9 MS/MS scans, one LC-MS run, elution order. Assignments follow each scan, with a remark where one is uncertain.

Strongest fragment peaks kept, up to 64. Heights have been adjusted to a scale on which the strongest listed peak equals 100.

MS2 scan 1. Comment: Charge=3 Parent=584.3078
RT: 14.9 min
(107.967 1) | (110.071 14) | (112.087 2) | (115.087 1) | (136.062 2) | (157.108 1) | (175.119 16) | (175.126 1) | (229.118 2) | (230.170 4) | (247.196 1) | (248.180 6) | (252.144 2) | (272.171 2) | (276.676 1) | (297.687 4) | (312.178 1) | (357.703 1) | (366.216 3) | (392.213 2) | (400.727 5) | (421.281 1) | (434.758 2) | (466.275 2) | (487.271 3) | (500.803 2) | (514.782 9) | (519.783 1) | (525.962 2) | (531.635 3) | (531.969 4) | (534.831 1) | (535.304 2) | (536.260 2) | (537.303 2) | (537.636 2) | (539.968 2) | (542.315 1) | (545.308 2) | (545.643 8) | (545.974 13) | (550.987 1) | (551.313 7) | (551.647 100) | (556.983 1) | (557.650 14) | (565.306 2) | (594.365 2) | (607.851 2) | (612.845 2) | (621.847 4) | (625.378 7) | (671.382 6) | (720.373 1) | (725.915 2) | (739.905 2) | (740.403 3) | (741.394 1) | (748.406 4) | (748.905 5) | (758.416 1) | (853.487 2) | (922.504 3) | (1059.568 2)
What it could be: {"[+229.1629]-AHRHS[+79.9663]LDTIVHR": "99%"}
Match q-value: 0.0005 | Source protein: non-specific serine/threonine protein kinase (ulk1a, B3DJH7) | Order not fixed by the main ion series: A1-R3, T8-V10
Peak annotations:
* 175.119 = y1
* 312.178 = y2
* 625.378 = y5
* 740.403 = y6
* 853.487 = y7
* 594.365 = b3
* 297.687 = b3^2
* 366.216 = b4^2
* 720.373 = b10^2
* 157.108 = y1-18
* 922.504 = y8-98
* 1059.568 = y9-98
* 357.703 = b4-17^2
* 400.727 = b5-98^2
* 514.782 = b7-98^2
* 565.306 = b8-98^2
* 621.847 = b9-98^2
* 671.382 = b10-98^2
* 739.905 = b11-98^2
* 551.647 = parent-98^3
* 229.118 = int. LD
* 110.071 = H immonium
* 112.087 = R-17 immonium
* 230.170 = cleaved tag

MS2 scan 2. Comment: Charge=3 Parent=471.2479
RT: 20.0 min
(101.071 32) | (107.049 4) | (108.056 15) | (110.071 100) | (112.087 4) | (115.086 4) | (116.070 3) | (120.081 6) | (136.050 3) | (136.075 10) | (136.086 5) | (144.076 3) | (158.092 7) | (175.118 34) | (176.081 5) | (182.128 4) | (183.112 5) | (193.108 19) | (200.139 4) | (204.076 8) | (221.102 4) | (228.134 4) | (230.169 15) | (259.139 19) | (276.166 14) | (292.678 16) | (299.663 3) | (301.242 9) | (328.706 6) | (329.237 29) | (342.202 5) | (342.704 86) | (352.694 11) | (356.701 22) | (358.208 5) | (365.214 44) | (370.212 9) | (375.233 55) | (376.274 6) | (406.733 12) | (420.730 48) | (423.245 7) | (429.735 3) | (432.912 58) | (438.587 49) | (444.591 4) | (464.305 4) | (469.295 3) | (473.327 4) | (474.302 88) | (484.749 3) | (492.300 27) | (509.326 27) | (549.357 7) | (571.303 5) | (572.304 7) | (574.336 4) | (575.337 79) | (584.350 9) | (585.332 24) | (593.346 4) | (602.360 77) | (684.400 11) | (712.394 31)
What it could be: {"[+229.1629]-VYT[+79.9663]HQVVTR": "99%"}
Source protein: Cyclin-dependent kinase 7 (cdk7, Q2V6H0) | Order not fixed by the main ion series: none
Peak annotations:
* 175.118 = y1
* 276.166 = y2
* 375.233 = y3
* 474.302 = y4
* 602.360 = y5
* 370.212 = y6^2
* 329.237 = b1
* 492.300 = b2
* 158.092 = y1-17
* 259.139 = y2-17
* 358.208 = y3-17
* 584.350 = y5-18
* 585.332 = y5-17
* 292.678 = y5-18^2
* 575.337 = b3-98
* 712.394 = b4-98
* 356.701 = b4-98^2
* 420.730 = b5-98^2
* 301.242 = a1
* 464.305 = a2
* 438.587 = parent-98^3
* 200.139 = int. QV-28
* 228.134 = int. QV
* 101.071 = Q immonium
* 110.071 = H immonium
* 112.087 = R-17 immonium
* 136.075 = Y immonium
* 230.169 = cleaved tag

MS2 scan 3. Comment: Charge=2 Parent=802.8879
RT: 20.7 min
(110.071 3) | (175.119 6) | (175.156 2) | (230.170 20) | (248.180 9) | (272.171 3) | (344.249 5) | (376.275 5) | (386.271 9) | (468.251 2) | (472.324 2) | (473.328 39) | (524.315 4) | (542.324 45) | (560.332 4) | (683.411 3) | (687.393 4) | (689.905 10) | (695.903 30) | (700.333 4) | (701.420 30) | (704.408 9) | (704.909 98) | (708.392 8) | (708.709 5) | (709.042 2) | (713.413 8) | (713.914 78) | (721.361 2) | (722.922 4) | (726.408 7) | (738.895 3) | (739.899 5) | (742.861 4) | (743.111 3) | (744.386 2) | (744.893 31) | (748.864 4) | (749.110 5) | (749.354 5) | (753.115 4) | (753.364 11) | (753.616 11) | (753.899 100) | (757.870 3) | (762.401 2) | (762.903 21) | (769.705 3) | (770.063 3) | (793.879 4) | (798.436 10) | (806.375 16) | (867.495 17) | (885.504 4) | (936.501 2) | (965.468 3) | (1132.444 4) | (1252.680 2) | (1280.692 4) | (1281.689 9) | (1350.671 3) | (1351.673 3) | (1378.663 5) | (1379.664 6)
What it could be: {"[+229.1629]-RSS[+79.9663]PS[+79.9663]PMPK[+229.1629]": "90%", "[+229.1629]-RS[+79.9663]SPS[+79.9663]PMPK[+229.1629]": "10%"}
Localization is not certain.
Source protein: Serine/arginine repetitive matrix protein 1 (srrm1, E7F1X7) | Order not fixed by the main ion series: S2-S3, P4-S5, P6-M7
Peak annotations, assuming the first:
* 376.275 = y1
* 473.328 = y2
* 701.420 = y4
* 965.468 = y6
* 386.271 = b1
* 1132.444 = b7
* 683.411 = y4-18
* 867.495 = y6-98
* 542.324 = b3-98
* 806.375 = b5-98
* 753.899 = parent-98^2
* 793.879 = parent-18^2
* 230.170 = cleaved tag

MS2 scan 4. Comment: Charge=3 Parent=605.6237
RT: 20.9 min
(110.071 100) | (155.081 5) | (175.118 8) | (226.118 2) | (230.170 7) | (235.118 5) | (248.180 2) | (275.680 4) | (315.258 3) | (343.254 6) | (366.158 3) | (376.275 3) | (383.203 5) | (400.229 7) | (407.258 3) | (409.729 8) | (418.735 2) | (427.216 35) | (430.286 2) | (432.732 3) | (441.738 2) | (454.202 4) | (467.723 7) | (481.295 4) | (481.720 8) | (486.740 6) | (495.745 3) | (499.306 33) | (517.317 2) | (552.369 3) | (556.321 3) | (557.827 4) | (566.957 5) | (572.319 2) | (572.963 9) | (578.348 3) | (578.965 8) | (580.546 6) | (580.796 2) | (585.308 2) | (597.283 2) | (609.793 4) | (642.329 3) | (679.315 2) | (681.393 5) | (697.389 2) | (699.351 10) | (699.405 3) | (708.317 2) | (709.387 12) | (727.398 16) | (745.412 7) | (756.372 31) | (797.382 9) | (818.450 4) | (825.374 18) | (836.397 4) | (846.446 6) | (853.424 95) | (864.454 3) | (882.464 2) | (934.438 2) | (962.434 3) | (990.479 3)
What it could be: {"[+229.1629]-ISS[+79.9663]PMHPGGGGQPQR": "98%"}
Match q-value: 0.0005 | Source protein: Transcription elongation factor SPT5 (supt5h, Q9DDT5) | Order not fixed by the main ion series: P4-M5, G11-Q12, P13-Q14
Peak annotations:
* 175.118 = y1
* 400.229 = y3
* 585.308 = y5
* 642.329 = y6
* 699.351 = y7
* 756.372 = y8
* 853.424 = y9
* 427.216 = y9^2
* 990.479 = y10
* 495.745 = y10^2
* 609.793 = y12^2
* 343.254 = b1
* 430.286 = b2
* 597.283 = b3
* 825.374 = b5
* 962.434 = b6
* 481.720 = b6^2
* 708.317 = b12^2
* 383.203 = y3-17
* 836.397 = y9-17
* 499.306 = b3-98
* 727.398 = b5-98
* 864.454 = b6-98
* 432.732 = b6-98^2
* 315.258 = a1
* 797.382 = a5
* 934.438 = a6
* 572.963 = parent-98^3
* 155.081 = int. PG
* 226.118 = int. QP
* 235.118 = int. HP
* 366.158 = int. PMH
* 454.202 = int. PGGGGQ
* 110.071 = H immonium
* 230.170 = cleaved tag

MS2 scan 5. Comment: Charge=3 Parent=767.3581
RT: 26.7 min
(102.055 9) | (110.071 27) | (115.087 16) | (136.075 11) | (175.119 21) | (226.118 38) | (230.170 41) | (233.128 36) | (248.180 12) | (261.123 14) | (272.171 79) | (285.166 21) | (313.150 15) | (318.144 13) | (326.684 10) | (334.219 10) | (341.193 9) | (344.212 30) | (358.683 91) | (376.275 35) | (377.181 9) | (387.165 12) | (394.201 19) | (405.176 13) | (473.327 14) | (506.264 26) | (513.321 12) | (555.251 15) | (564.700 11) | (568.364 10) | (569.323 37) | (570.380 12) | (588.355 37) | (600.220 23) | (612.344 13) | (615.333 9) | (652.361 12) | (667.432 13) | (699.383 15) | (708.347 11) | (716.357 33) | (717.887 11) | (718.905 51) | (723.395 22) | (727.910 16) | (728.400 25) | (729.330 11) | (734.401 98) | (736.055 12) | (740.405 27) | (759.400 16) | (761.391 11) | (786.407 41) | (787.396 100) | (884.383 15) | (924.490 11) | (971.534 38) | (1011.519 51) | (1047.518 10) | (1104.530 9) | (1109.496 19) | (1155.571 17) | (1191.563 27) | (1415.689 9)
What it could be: {"[+229.1629]-NPQM[+15.9949]APYGSPQSSSALS[+79.9663]PR": "98%"}
Source protein: AT-rich interactive domain-containing protein 1A isoform X1 (arid1aa, A0A8M9PDQ2) | Order not fixed by the main ion series: P2-Q3, P6-Y7, P10-Q11, S12-S17
Peak annotations:
* 175.119 = y1
* 272.171 = y2
* 884.383 = y8
* 1109.496 = y10
* 555.251 = y10^2
* 344.212 = b1
* 569.323 = b3
* 716.357 = b4
* 787.396 = b5
* 1047.518 = b7
* 1104.530 = b8
* 1191.563 = b9
* 341.193 = y3-98
* 612.344 = y6-98
* 699.383 = y7-98
* 786.407 = y8-98
* 1011.519 = y10-98
* 506.264 = y10-98^2
* 1155.571 = y12-98
* 1415.689 = y14-98
* 708.347 = y14-98^2
* 652.361 = b4-64
* 723.395 = b5-64
* 759.400 = a5
* 313.150 = int. SPQ
* 318.144 = int. PYG
* 405.176 = int. PYGS
* 136.075 = Y immonium
* 230.170 = cleaved tag

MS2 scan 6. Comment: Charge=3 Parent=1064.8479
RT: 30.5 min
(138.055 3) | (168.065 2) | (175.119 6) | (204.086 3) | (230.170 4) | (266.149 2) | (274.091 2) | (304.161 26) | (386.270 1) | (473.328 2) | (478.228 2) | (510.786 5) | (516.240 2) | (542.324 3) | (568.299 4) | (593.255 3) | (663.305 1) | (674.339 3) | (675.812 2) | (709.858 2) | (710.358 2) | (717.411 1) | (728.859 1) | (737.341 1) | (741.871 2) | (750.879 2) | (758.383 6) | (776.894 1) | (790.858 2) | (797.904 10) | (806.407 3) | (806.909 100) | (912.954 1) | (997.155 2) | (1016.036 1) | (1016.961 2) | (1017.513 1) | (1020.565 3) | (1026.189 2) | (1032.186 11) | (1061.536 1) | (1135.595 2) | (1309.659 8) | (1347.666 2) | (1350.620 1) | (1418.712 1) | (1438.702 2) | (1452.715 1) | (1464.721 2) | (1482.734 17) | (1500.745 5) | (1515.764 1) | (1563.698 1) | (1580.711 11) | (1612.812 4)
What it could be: {"[+229.1629]-RSSQESS[+79.9663]PVTPDPPAPDDK[+229.1629]FPDER": "45%", "[+229.1629]-RSS[+79.9663]QESSPVTPDPPAPDDK[+229.1629]FPDER": "20%", "[+229.1629]-RS[+79.9663]SQESSPVTPDPPAPDDK[+229.1629]FPDER": "20%", "[+229.1629]-RSSQES[+79.9663]SPVTPDPPAPDDK[+229.1629]FPDER": "10%"}
Localization is not certain.
Source protein: Zinc finger FYVE domain-containing protein 16 isoform X1 (zfyve16, A0AC58GL23)
Peak annotations, assuming the first:
* 175.119 = y1
* 304.161 = y2
* 516.240 = y4
* 663.305 = y5
* 1020.565 = y6
* 510.786 = y6^2
* 1135.595 = y7
* 568.299 = y7^2
* 1347.666 = y9
* 674.339 = y9^2
* 1418.712 = y10
* 709.858 = y10^2
* 1515.764 = y11
* 758.383 = y11^2
* 1612.812 = y12
* 806.909 = y12^2
* 912.954 = y14^2
* 1061.536 = y17^2
* 386.270 = b1
* 1580.711 = b12
* 790.858 = b12^2
* 797.904 = y12-18^2
* 542.324 = b3-18
* 1350.620 = b10-18
* 675.812 = b10-18^2
* 1482.734 = b12-98
* 1563.698 = b12-17
* 741.871 = b12-98^2
* 1032.186 = parent-98^3
* 266.149 = int. PPA
* 478.228 = int. PDPPA
* 593.255 = int. PPAPDD
* 717.411 = int. DK[+229.1629]FP
* 230.170 = cleaved tag
* 710.358 = y10^2 isotope

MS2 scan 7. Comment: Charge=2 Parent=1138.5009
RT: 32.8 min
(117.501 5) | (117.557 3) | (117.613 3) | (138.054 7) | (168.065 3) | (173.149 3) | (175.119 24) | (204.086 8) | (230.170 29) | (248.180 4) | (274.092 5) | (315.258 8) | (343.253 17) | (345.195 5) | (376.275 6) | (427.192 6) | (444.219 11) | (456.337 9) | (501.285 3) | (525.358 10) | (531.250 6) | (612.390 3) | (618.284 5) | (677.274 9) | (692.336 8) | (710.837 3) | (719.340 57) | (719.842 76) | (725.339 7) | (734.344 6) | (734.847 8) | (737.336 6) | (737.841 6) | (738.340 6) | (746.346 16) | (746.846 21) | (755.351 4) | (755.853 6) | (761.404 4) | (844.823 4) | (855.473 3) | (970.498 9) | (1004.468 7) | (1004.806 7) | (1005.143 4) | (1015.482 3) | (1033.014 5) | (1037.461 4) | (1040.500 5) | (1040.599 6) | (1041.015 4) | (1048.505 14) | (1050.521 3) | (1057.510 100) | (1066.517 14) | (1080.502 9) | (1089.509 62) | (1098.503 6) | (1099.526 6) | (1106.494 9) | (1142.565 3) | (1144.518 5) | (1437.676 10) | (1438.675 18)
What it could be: {"[+229.1629]-LLS[+79.9663]SNEDENSM[+15.9949]LSSPGDR": "80%", "[+229.1629]-LLSS[+79.9663]NEDENSM[+15.9949]LSSPGDR": "15%"}
Localization is not certain.
Source protein: Mediator of RNA polymerase II transcription subunit 24 (med24, Q2PW47)
Peak annotations, assuming the first:
* 175.119 = y1
* 444.219 = y4
* 531.250 = y5
* 618.284 = y6
* 343.253 = b1
* 456.337 = b2
* 427.192 = y4-17
* 1015.482 = y10-64
* 1144.518 = y11-64
* 525.358 = b3-98
* 612.390 = b4-98
* 855.473 = b6-98
* 970.498 = b7-98
* 315.258 = a1
* 1089.509 = parent-98^2
* 1106.494 = parent-64^2
* 230.170 = cleaved tag

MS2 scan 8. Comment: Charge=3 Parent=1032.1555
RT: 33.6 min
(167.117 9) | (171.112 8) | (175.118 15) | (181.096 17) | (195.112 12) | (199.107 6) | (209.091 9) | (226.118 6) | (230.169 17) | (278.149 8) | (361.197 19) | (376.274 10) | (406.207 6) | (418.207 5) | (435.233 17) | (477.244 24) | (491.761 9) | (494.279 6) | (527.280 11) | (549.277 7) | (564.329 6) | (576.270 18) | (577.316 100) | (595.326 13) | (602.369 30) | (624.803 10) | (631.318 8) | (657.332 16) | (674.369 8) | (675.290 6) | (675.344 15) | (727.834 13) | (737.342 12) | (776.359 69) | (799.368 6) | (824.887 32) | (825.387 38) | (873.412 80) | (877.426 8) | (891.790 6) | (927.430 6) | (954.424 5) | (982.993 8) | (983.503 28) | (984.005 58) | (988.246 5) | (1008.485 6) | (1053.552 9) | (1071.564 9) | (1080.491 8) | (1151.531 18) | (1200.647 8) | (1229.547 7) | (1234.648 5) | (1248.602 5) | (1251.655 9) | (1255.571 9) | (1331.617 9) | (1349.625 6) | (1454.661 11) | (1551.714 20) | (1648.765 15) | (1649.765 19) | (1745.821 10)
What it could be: {"[+229.1629]-TYT[+79.9663]PPPNAPTPPPPQSSQQSYNPYR": "98%"}
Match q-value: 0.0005 | Source protein: SEC23-interacting protein (sec23ip, Q08BR7) | Order not fixed by the main ion series: T1-Y2, P4-N7, P9-T10, P14-Q15, S16-Q18, S20-Y21, P23-Y24
Peak annotations:
* 175.118 = y1
* 435.233 = y3
* 549.277 = y4
* 799.368 = y6
* 927.430 = y7
* 1229.547 = y10
* 1454.661 = y12
* 727.834 = y12^2
* 1551.714 = y13
* 776.359 = y13^2
* 1648.765 = y14
* 824.887 = y14^2
* 1745.821 = y15
* 873.412 = y15^2
* 494.279 = b2
* 675.290 = b3
* 1080.491 = b7
* 1151.531 = b8
* 1349.625 = b10
* 418.207 = y3-17
* 577.316 = b3-98
* 674.369 = b4-98
* 1053.552 = b8-98
* 1251.655 = b10-98
* 1331.617 = b10-18
* 167.117 = int. PP-28
* 171.112 = int. PT-28
* 181.096 = int. PT-18
* 195.112 = int. PP
* 199.107 = int. PT
* 226.118 = int. PQ
* 406.207 = int. PPPN
* 477.244 = int. PPPNA
* 230.169 = cleaved tag
* 825.387 = y14^2 isotope
* 1649.765 = y14 isotope

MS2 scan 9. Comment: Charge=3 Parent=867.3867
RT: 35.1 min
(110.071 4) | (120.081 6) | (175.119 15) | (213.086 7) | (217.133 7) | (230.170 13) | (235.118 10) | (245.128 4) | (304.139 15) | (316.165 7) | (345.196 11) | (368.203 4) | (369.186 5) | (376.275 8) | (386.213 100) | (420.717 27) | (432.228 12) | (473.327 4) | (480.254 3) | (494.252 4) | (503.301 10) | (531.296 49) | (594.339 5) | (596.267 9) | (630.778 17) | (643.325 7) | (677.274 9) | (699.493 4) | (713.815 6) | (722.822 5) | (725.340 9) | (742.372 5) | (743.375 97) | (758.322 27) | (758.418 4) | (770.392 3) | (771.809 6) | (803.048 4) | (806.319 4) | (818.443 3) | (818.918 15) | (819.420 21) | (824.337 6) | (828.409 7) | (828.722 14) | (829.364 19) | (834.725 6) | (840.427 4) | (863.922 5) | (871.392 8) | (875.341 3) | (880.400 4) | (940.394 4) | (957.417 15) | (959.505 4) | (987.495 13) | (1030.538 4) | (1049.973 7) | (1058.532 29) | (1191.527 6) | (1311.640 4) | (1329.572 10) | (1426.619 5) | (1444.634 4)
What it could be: {"[+229.1629]-DSVPDPFAPSS[+79.9663]PHQAPC[+57.0215]DPNR": "95%"}
Source protein: Epidermal growth factor receptor substrate 15 isoform X1 (eps15, A0ACD6B674) | Order not fixed by the main ion series: P4-D5, P9-S11, P12-H13, P16-D18, P19-N20
Peak annotations:
* 175.119 = y1
* 386.213 = y3
* 758.322 = y6
* 829.364 = y7
* 957.417 = y8
* 1191.527 = y10
* 596.267 = y10^2
* 771.809 = y13^2
* 345.196 = b1
* 432.228 = b2
* 531.296 = b3
* 743.375 = b5
* 840.427 = b6
* 987.495 = b7
* 1058.532 = b8
* 368.203 = y3-18
* 369.186 = y3-17
* 940.394 = y8-17
* 630.778 = y11-98^2
* 1444.634 = y13-98
* 722.822 = y13-98^2
* 880.400 = y16-98^2
* 1311.640 = b11-98
* 503.301 = a3
* 959.505 = a7
* 1030.538 = a8
* 834.725 = parent-98^3
* 213.086 = int. PD
* 217.133 = int. PF-28
* 235.118 = int. PH
* 245.128 = int. PF
* 316.165 = int. PFA
* 110.071 = H immonium
* 120.081 = F immonium
* 230.170 = cleaved tag

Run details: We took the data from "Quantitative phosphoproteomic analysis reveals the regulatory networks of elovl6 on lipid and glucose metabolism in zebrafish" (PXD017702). Source species: Danio rerio. Experimental condition: material: liver; extract: IMAC phosphopeptide enrichment; tmt mix: wild type and elovl6 knockout livers. Protease for the digest: trypsin. Tandem mass spectra were obtained on Q Exactive Plus by means of HCD fragmentation.